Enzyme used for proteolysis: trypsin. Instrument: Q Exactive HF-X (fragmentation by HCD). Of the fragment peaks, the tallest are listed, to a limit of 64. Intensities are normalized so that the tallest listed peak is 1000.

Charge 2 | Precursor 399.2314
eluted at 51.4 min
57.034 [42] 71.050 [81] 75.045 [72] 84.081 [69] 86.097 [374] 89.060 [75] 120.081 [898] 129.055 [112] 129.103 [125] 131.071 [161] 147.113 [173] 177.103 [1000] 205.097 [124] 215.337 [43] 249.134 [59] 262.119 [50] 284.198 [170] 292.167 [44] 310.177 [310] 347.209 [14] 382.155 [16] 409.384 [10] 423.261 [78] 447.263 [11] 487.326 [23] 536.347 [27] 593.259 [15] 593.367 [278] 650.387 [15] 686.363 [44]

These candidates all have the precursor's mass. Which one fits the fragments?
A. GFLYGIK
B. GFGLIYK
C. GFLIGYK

Candidate B. Series b and y, matched ions: 3 for A, 7 for B and 4 for C.

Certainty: near certain
Peaks accounted for: {"a(2)": 177.10, "imm F": 120.08, "imm L/I": 86.10, "y(2)": 310.18, "y(5)": 593.37, "y(1)": 147.11, "internal GLI": 284.20, "y(1)-H2O": 129.10, "b(2)": 205.10, "y(3)": 423.26, "imm K-NH3": 84.08, "b(3)": 262.12, "y(2)-H2O": 292.17, "y(4)": 536.35, "internal GLIY": 447.26}